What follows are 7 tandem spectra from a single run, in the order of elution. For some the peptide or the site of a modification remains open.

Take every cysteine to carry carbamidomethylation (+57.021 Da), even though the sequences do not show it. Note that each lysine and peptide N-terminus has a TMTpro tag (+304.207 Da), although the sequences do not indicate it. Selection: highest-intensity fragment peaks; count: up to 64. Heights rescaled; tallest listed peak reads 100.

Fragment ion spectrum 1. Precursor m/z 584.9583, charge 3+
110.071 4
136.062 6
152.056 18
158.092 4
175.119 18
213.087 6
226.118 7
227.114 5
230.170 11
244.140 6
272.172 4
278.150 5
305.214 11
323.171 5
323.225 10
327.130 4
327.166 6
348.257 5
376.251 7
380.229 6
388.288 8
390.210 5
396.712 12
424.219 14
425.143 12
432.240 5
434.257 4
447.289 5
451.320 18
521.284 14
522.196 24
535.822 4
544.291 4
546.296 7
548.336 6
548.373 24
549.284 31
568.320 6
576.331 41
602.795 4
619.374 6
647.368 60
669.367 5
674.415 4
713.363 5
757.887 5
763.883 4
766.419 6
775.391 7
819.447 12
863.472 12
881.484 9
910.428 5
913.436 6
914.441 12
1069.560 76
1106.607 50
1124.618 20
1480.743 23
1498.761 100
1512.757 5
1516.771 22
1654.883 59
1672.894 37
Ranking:
1) EDSRPPT(ph)PVSQR	55%
2) EDSRPPTPVS(ph)QR	45%
Too few site-determining ions to place the modification firmly.
Peak labels (first sequence): 1069.560 -> b7-H3PO4, 1106.607 -> y10-H3PO4, 549.284 -> b2, 175.119 -> y1, 521.284 -> a2, 863.472 -> y8-H3PO4, 396.712 -> b4++, 305.214 -> cleaved tag, 775.391 -> b4-NH3, 766.419 -> y7-H3PO4, 568.320 -> y5-H2O, 390.210 -> y3, 669.367 -> y6-H3PO4, 432.240 -> y8-H3PO4++, 434.257 -> b1, 602.795 -> y10++, 158.092 -> y1-NH3

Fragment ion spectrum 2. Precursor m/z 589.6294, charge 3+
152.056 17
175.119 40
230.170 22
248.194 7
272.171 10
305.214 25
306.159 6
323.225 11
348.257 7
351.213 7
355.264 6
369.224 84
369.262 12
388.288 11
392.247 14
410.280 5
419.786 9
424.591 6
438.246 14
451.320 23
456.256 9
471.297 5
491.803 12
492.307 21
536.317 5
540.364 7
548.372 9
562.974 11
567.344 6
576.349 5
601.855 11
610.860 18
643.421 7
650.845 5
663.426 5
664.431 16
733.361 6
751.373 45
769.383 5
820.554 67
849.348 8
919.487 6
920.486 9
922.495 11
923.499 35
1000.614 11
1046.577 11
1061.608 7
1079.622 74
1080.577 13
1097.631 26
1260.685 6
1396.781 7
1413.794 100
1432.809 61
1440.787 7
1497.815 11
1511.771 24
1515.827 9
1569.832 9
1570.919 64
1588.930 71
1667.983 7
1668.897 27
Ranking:
1) KT(ph)PTDS(ph)PPR	98%
Peak labels: 369.224 -> y3, 820.554 -> b2-H3PO4, 751.373 -> y7-H3PO4, 175.119 -> y1, 305.214 -> cleaved tag, 438.246 -> y4-H3PO4, 369.262 -> b1++, 272.171 -> y2, 849.348 -> y7, 351.213 -> y3-H2O, 567.344 -> b5-H3PO4++, 650.845 -> b6-H3PO4++

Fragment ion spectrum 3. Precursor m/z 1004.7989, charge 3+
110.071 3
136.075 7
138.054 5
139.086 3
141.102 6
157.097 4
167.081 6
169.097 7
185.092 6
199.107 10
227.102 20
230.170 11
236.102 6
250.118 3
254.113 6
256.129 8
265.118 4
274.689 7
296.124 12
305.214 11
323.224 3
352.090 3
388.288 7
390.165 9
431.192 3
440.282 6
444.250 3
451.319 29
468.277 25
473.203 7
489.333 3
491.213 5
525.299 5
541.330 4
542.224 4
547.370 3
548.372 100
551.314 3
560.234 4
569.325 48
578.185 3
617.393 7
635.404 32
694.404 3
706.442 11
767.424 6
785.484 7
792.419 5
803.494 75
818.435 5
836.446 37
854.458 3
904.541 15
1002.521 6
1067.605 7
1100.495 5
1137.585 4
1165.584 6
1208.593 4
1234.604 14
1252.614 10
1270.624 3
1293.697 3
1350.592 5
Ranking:
1) YTPTS(ph)PSYSPSS(ph)PEYTPASPK	35%
2) YTPTS(ph)PSYS(ph)PSSPEYTPASPK	15%
3) YTPTSPS(ph)YSPSS(ph)PEYTPASPK	10%
4) YTPTS(ph)PS(ph)YSPSSPEYTPASPK	10%
5) other	30%
Too few site-determining ions to place the modification firmly.
Peak labels (first sequence): 548.372 -> y2, 803.494 -> y5, 569.325 -> b2, 836.446 -> b5-H3PO4, 635.404 -> y3, 451.319 -> y1, 468.277 -> b1, 227.102 -> internal PE, 904.541 -> y6, 305.214 -> cleaved tag, 706.442 -> y4, 199.107 -> internal TP, 390.165 -> internal PEY, 256.129 -> internal PAS, 617.393 -> y3-H2O, 274.689 -> y2++, 169.097 -> internal PA, 785.484 -> y5-H2O, 1067.605 -> y7, 136.075 -> Y immonium, 440.282 -> a1, 767.424 -> b4, 141.102 -> internal PA-CO, 167.081 -> internal PS-H2O, 185.092 -> internal PS, 525.299 -> y7-H2O++, 491.213 -> internal PEYT, 1350.592 -> b9-H2O, 1100.495 -> b7-H2O, 157.097 -> internal PS-CO, 541.330 -> a2, 265.118 -> internal YT, 578.185 -> internal PSS(ph)PE, 1293.697 -> y9, 551.314 -> b2-H2O, 352.090 -> internal S(ph)PS, 1270.624 -> b9-H3PO4

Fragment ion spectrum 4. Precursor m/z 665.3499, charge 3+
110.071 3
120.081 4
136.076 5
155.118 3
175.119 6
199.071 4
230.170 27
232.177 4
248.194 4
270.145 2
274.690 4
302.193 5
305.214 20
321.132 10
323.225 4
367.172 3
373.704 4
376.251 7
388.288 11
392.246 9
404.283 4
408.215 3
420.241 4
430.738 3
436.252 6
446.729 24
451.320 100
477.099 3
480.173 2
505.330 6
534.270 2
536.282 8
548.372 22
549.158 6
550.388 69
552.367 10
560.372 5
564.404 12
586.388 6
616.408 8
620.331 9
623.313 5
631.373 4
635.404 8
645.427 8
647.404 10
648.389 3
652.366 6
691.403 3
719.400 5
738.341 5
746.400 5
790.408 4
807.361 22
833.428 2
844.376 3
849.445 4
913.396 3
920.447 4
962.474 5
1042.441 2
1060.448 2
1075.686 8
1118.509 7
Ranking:
1) SGS(ph)LDSELSVSPK	98%
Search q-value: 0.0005
Peak labels: 451.320 -> y1, 548.372 -> y2, 305.214 -> cleaved tag, 392.246 -> b1, 635.404 -> y3, 746.400 -> b5-H3PO4, 962.474 -> b7-H3PO4, 274.690 -> y2++, 631.373 -> b4-H3PO4, 844.376 -> b5, 913.396 -> b6-H2O, 1042.441 -> b7-H2O, 833.428 -> b6-H3PO4, 1060.448 -> b7

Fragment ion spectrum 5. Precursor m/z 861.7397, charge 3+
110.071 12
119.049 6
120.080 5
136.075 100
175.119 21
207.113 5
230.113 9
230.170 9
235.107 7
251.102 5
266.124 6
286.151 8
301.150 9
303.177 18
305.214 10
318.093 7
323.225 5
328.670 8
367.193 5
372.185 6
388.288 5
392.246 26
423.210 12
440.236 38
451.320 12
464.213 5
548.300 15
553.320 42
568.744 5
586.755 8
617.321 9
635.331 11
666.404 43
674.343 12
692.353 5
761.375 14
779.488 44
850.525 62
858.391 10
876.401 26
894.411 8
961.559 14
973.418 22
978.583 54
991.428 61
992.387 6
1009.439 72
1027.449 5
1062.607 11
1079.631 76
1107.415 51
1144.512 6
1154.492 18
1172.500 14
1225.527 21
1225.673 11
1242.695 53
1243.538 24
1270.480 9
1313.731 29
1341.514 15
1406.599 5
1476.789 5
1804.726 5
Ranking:
1) SS(ph)SSGSDDYAYTQALLLHQR	50%
2) SSS(ph)SGSDDYAYTQALLLHQR	45%
Too few site-determining ions to place the modification firmly.
Peak labels (first sequence): 136.075 -> Y immonium, 1079.631 -> y9, 1009.439 -> b8-H3PO4, 850.525 -> y7, 978.583 -> y8, 1242.695 -> y10, 1107.415 -> b8, 779.488 -> y6, 666.404 -> y5, 553.320 -> y4, 440.236 -> y3, 1313.731 -> y11, 392.246 -> b1, 1243.538 -> b10-H3PO4, 175.119 -> y1, 303.177 -> y2, 1341.514 -> b10, 548.300 -> b3-H3PO4, 961.559 -> y8-NH3, 1172.500 -> b9-H3PO4, 110.071 -> H immonium, 423.210 -> y3-NH3, 635.331 -> b4-H3PO4, 1062.607 -> y9-NH3, 1225.673 -> y10-NH3, 305.214 -> cleaved tag, 230.113 -> internal TQ, 1270.480 -> b9, 301.150 -> internal TQA, 894.411 -> b7-H3PO4, 286.151 -> y2-NH3, 235.107 -> internal YA, 318.093 -> internal SDD, 266.124 -> internal HQ, 992.387 -> b7, 1406.599 -> b11-H3PO4, 1804.726 -> b14, 464.213 -> internal AYTQ, 207.113 -> internal YA-CO, 1476.789 -> y12, 692.353 -> b5-H3PO4

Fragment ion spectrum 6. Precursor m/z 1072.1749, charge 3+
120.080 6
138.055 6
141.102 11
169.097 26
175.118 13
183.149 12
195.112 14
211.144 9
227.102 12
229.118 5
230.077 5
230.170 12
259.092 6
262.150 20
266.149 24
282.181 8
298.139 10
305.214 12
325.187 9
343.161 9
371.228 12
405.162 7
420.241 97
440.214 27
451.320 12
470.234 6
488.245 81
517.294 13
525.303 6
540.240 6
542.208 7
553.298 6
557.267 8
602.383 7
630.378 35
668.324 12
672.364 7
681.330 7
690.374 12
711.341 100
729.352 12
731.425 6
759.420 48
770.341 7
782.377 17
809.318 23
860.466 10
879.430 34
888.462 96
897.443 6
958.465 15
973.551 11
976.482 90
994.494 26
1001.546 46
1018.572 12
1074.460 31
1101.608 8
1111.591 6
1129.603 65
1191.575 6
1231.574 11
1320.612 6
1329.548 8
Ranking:
1) DPLEEIQPLNDLDESQPPAPGS(ph)PESR	99%
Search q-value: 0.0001
Peak labels: 711.341 -> y7-H3PO4, 420.241 -> b1, 888.462 -> b5, 976.482 -> y10-H3PO4, 488.245 -> y4, 1129.603 -> b7, 759.420 -> b4, 1001.546 -> b6, 630.378 -> b3, 879.430 -> y9-H3PO4, 1074.460 -> y10, 440.214 -> internal PLND, 169.097 -> internal PA, 266.149 -> internal PPA, 809.318 -> y7, 262.150 -> y2, 782.377 -> y8-H3PO4, 195.112 -> internal PP, 175.118 -> y1, 517.294 -> b2, 668.324 -> internal PLNDLD, 183.149 -> internal PL-CO, 305.214 -> cleaved tag, 227.102 -> internal PE, 973.551 -> a6, 141.102 -> internal PA-CO, 860.466 -> a5, 211.144 -> internal PL, 325.187 -> internal PLN, 343.161 -> internal LND, 1101.608 -> a7, 557.267 -> y5-H3PO4, 405.162 -> y7++, 602.383 -> a3, 731.425 -> a4, 259.092 -> internal EE, 1191.575 -> y12-H3PO4, 553.298 -> internal PLNDL, 1111.591 -> b7-H2O, 1320.612 -> y13-H3PO4, 470.234 -> y4-H2O, 229.118 -> internal DL, 230.077 -> internal ND

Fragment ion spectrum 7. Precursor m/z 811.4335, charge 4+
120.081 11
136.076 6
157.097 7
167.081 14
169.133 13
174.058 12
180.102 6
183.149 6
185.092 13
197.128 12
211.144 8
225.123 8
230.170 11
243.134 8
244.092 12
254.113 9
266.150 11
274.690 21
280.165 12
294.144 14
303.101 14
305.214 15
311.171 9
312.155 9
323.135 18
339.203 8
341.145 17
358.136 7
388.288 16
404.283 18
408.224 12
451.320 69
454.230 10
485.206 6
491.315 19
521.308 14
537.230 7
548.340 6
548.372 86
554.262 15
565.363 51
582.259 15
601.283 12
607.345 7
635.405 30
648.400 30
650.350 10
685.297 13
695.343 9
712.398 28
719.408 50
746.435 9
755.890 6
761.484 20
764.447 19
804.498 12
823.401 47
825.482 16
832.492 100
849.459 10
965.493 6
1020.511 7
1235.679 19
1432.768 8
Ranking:
1) VSPMLPSSSLEVS(ph)PVLPSSSLESPK	75%
2) VSPMLPS(ph)SSLEVSPVLPSSSLESPK	5%
3) VSPMLPSS(ph)SLEVSPVLPSSSLESPK	5%
4) other	15%
Too few site-determining ions to place the modification firmly.
Peak labels (first sequence): 832.492 -> b5, 548.372 -> y2, 451.320 -> y1, 719.408 -> b4, 635.405 -> y3, 274.690 -> y2++, 1235.679 -> y9, 491.315 -> b2, 764.447 -> y4, 404.283 -> b1, 305.214 -> cleaved tag, 601.283 -> internal PSSSLE, 804.498 -> a5, 746.435 -> y4-H2O, 1432.768 -> b11

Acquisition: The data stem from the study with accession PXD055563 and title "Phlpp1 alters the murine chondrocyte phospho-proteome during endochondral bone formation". Source organism: Mus musculus. Sample details: material: chondrocytes; extract: phosphopeptide enriched (Fe-NTA); fraction: 05. Proteolytic enzyme: trypsin. The instrument used was Orbitrap Fusion Lumos.